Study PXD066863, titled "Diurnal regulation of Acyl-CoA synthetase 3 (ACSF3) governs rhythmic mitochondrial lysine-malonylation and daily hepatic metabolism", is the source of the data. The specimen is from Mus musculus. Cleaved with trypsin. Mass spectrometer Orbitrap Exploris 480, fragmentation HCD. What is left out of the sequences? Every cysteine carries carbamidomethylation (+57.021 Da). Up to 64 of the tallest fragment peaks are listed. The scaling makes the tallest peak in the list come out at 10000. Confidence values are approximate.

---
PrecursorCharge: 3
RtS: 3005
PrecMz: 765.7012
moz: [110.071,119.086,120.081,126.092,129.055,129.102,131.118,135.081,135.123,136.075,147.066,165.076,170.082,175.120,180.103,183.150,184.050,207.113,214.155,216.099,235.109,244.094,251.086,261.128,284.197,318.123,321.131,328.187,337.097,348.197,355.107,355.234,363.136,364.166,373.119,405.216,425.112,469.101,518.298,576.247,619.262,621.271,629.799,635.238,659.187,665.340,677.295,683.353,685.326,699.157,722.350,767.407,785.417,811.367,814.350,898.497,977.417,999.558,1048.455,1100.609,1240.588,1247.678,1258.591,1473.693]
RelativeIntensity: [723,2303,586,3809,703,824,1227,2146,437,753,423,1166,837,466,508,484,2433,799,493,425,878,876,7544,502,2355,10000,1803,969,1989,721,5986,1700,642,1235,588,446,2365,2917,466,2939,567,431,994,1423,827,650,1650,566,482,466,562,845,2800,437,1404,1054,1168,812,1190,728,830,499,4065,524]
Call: LK(+86.00)AYLM(+15.99)SQPLAYHTPDCGK [0.99]
Mods: malonylation on K2 and oxidation on M6 | Chemical formula: C101H155N25O32S2 | Bonds covered: 9 of 18 | Taxon: Mus musculus | Residues whose order the peaks leave open: L1-K2, A3-M6, S7-Q8, P9-L10, P15-D16, C17-K19
Peak identities: y(3) at 364.166 | y(5) at 576.247 | y(6) at 677.295 | y(7) at 814.350 | y(8) at 977.417 | y(9) at 1048.455 | y(11) at 1258.591 | y(11)²⁺ at 629.799 | y(13) at 1473.693 | b(2) at 328.187 | y(1)-H2O at 129.102 | y(11)-H2O at 1240.588 | internal M(+15.99)SQ at 363.136 | internal PDC at 373.119 | internal PLAYHT at 683.353 | imm(H) at 110.071 | imm(Y) at 136.075